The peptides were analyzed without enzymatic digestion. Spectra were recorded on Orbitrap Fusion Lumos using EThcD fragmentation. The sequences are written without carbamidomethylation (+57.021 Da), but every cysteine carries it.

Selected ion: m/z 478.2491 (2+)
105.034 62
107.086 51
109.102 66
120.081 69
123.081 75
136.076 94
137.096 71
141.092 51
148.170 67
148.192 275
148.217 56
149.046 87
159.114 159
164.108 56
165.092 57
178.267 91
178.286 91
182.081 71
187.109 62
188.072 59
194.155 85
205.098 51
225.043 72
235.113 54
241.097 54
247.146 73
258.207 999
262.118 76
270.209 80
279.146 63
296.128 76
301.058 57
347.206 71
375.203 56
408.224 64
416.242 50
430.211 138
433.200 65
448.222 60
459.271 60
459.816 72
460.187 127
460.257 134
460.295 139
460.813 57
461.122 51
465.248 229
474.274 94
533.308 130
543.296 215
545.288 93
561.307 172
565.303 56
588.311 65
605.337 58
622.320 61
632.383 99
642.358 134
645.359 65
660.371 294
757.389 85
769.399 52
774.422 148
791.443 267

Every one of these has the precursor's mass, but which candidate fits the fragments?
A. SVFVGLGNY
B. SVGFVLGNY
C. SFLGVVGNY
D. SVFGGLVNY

(D)
The counts of b, y, c and z ions that match are 8 for A, 9 for B, 5 for C and 13 for D.

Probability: 0.99
Interpreted peaks: 120.08: immonium F | 136.08: immonium Y | 159.11: a2 | 182.08: y1 | 187.11: b2 | 296.13: y2 | 375.20: internal FGGL | 408.22: c4 | 430.21: b5-H2O | 448.22: b5 | 465.25: c5 | 533.31: a6 | 543.30: b6-H2O | 561.31: b6 | 565.30: y5 | 622.32: y6 | 632.38: a7 | 642.36: b7-H2O | 660.37: b7 | 757.39: b8-NH3 | 769.40: y7 | 774.42: b8 | 791.44: c8